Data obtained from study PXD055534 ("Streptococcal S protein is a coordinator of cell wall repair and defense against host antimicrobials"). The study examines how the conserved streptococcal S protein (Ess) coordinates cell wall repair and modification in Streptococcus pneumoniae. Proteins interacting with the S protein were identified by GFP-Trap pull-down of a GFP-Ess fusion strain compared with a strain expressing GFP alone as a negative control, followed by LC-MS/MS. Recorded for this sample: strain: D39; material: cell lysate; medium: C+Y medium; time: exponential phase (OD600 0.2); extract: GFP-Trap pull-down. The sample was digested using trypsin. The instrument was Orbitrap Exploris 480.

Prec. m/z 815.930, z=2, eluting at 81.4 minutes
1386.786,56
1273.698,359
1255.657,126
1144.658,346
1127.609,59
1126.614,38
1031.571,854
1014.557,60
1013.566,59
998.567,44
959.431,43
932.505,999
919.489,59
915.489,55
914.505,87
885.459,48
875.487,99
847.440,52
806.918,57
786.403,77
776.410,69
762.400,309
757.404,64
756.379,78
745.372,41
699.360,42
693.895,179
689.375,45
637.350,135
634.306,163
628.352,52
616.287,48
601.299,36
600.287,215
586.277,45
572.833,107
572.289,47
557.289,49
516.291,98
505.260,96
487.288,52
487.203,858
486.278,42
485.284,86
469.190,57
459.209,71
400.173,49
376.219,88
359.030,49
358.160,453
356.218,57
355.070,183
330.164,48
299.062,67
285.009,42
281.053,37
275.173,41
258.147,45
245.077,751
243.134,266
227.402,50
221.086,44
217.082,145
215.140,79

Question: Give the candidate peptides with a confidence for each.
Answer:
1) DEIEIVGIKEETQK, probability 0.99

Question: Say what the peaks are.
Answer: 275.173 y2, 376.219 y3, 505.260 y4, 634.306 y5, 762.400 y6, 875.487 y7, 932.505 y8, 1031.571 y9, 516.291 y9++, 1144.658 y10, 572.833 y10++, 1273.698 y11, 637.350 y11++, 1386.786 y12, 693.895 y12++, 245.077 b2, 358.160 b3, 487.203 b4, 600.287 b5, 699.360 b6, 756.379 b7, 1126.614 b10, 1255.657 b11, 258.147 y2-NH3, 616.287 y5-H2O, 745.372 y6-NH3, 914.505 y8-H2O, 915.489 y8-NH3, 1013.566 y9-H2O, 1014.557 y9-NH3, 628.352 y11-H2O++, 469.190 b4-H2O, 217.082 a2, 330.164 a3, 459.209 a4, 572.289 a5, 806.918 prec-H2O++, 215.140 EI-CO internal, 243.134 EI internal, 356.218 IEI internal

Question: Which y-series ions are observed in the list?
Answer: y2, y3, y4, y5, y6, y7, y8, y9, y10, y11 and y12.

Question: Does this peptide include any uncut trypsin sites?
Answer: The chain stayed uncut after K9, which makes 1.

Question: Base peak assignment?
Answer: m/z 932.505 is y8: the last 8 residues (GIKEETQK), charge 1+.